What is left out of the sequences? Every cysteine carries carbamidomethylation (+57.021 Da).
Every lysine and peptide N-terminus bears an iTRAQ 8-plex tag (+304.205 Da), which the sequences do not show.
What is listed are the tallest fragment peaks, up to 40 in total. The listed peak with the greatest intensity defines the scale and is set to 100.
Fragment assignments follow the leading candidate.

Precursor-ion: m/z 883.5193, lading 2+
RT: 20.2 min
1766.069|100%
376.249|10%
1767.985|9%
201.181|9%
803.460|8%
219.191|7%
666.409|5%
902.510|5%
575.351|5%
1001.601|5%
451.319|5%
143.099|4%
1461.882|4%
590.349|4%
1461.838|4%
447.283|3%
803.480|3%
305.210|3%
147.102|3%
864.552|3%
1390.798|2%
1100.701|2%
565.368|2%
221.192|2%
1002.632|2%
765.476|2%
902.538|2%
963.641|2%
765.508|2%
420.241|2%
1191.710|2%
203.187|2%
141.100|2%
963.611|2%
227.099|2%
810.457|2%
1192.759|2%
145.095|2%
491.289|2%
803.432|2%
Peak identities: [(451.32, "y1 +K"), (565.37, "y2 +N"), (666.41, "y3 +T"), (765.48, "y4 +V"), (864.55, "y5 +V"), (963.61, "y6 +V"), (1191.71, "y8 +LD"), (1390.80, "y10 +AQ"), (376.25, "b1 +A"), (447.28, "b2 +A"), (575.35, "b3 +Q"), (803.46, "b5 +LD"), (902.54, "b6 +V"), (1001.60, "b7 +V"), (1766.07, "precursor"), (305.21, "tag ion")]
Best candidate: AAQLDVVVTNK (0.99)
Theoretical neutral mass: 1765.0559 Da
Mass error: -18.0 ppm
Precursor neutral mass: 1765.024 Da
Order not fixed by the main ion series: L4-D5

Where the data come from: The sample was prepared from Arachis hypogaea. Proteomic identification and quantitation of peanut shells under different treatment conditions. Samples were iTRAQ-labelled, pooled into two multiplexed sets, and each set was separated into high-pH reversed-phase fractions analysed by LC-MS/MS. Conditions of this sample: run type: fraction series; material: shell; extract: high-pH reversed-phase peptide fraction; itraq channels: mixed treatment conditions. The protein sample was treated with trypsin for digestion. Instrument of acquisition: TripleTOF 5600.